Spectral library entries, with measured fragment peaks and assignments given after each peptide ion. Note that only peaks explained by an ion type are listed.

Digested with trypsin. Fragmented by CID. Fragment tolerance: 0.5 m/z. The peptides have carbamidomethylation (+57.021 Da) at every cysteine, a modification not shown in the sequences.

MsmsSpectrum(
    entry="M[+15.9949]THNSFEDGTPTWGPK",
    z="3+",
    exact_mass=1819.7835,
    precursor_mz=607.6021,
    m_z=np.array([221.05, 301.09, 343.22, 413.25, 432.18, 470.79, 489.63, 500.29, 568.76, 588.43, 601.56, 685.12, 686.12]),
    y=np.array([9, 5, 31, 13, 12, 13, 12, 11, 69, 6, 100, 56, 20]),
    annotation=["a2", "y3", "y6++", "y8-H2O++", "b7++", "y9-H2O++", "b8++", "b4", "b10++", "y5", "parent-H2O+++", "y6", "y6 isotope"]
)
Match probability: 0.98

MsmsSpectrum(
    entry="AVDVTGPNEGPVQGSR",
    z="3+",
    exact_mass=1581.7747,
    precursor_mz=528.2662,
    m_z=np.array([286.06, 319.06, 385.03, 385.94, 447.11, 448.30, 468.19, 472.42, 486.06, 518.79, 543.00, 549.30, 568.62, 599.78, 632.80, 643.19, 700.13, 706.93]),
    y=np.array([10, 13, 26, 6, 17, 5, 10, 15, 26, 100, 10, 66, 9, 51, 10, 11, 6, 28]),
    annotation=["b3", "y3", "b4", "b4 isotope", "y4", "y4 isotope", "b5-H2O", "y9++", "b5", "b11++", "b6", "y11++", "b12++", "y12++", "b13++", "y6", "y7", "y14++"]
)
Match probability: 0.99

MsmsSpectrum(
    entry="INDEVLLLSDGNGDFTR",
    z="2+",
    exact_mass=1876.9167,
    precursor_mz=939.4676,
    m_z=np.array([423.07, 538.09, 595.05, 667.13, 684.20, 708.98, 766.10, 767.20, 769.27, 779.11, 780.12, 797.15, 798.18, 881.08, 893.20, 910.25, 911.22, 930.38, 968.11, 969.11, 979.29, 1081.19, 1082.15, 1094.29, 1151.38, 1194.23, 1195.13, 1283.31, 1307.29, 1308.26]),
    y=np.array([11, 8, 15, 9, 22, 8, 32, 12, 10, 7, 13, 36, 20, 28, 18, 48, 31, 45, 100, 57, 9, 49, 24, 9, 9, 26, 11, 8, 13, 12]),
    annotation=["y3", "y4", "y5", "b6-NH3", "b6", "y6", "y7", "y7 isotope", "a7", "b7-H2O", "b7-NH3", "b7", "b7 isotope", "y8", "b8-NH3", "b8", "b8 isotope", "parent-H2O++", "y9", "y9 isotope", "b9-H2O", "y10", "y10 isotope", "b10-H2O", "b11-H2O", "y11", "y11 isotope", "b12", "y12", "y12 isotope"]
)
Match probability: 0.99

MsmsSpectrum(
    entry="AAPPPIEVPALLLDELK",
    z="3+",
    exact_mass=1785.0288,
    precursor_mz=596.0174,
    m_z=np.array([457.84, 504.04, 505.04, 506.42, 528.87, 585.12, 617.10, 641.99, 676.13, 677.12, 730.32, 773.76, 775.01, 776.11, 820.51, 822.54]),
    y=np.array([15, 26, 10, 78, 28, 42, 25, 43, 16, 5, 13, 16, 31, 19, 23, 100]),
    annotation=["y8++", "y4", "y4 isotope", "y9++", "b11++", "b12++", "y5", "b13++", "b7", "b7 isotope", "y6", "y14++", "b8", "b8 isotope", "b16++", "y15++"]
)
Match probability: 0.99

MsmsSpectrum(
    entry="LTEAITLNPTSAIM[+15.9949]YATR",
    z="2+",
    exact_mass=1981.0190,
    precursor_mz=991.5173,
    m_z=np.array([510.04, 528.15, 611.07, 629.07, 656.99, 724.22, 742.18, 770.08, 838.06, 839.17, 840.14, 841.17, 856.13, 857.22, 884.30, 928.32, 936.20, 937.17, 1126.15, 1127.18, 1194.25, 1240.23, 1454.28]),
    y=np.array([15, 13, 23, 10, 16, 31, 15, 9, 22, 34, 12, 26, 33, 19, 9, 11, 10, 7, 100, 81, 9, 64, 20]),
    annotation=["y4 or b5-H2O", "b5", "b6-H2O", "b6", "y5", "b7-H2O", "b7", "y6", "b8-H2O", "b8-NH3", "b8-NH3 isotope", "y7", "b8", "b8 isotope", "y16++", "y8", "b9-NH3", "b9-NH3 isotope", "y10", "y10 isotope", "b12-H2O", "y11", "y13 or b14-H2O"]
)
Match probability: 0.99

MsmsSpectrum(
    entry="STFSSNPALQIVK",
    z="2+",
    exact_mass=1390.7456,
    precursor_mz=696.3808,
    m_z=np.array([246.04, 317.92, 359.11, 422.98, 487.17, 600.07, 602.08, 606.04, 624.05, 624.91, 671.24, 687.55, 768.24, 769.16, 882.20, 888.10, 905.14, 969.30, 1033.08, 1034.18, 1056.34, 1057.25, 1146.27, 1228.30, 1245.24, 1246.31]),
    y=np.array([13, 13, 20, 7, 35, 18, 51, 31, 23, 11, 8, 60, 100, 54, 29, 7, 11, 18, 10, 7, 24, 19, 8, 6, 18, 12]),
    annotation=["y2", "b3-H2O", "y3", "b4", "y4", "y5", "y11++", "b6-H2O", "b6", "b6 isotope", "y6", "parent-H2O++", "y7", "y7 isotope", "y8", "b9-NH3", "b9", "y9", "b10", "b10 isotope", "y10", "y10 isotope", "b11", "b12-NH3", "b12", "b12 isotope"]
)
Match probability: 0.99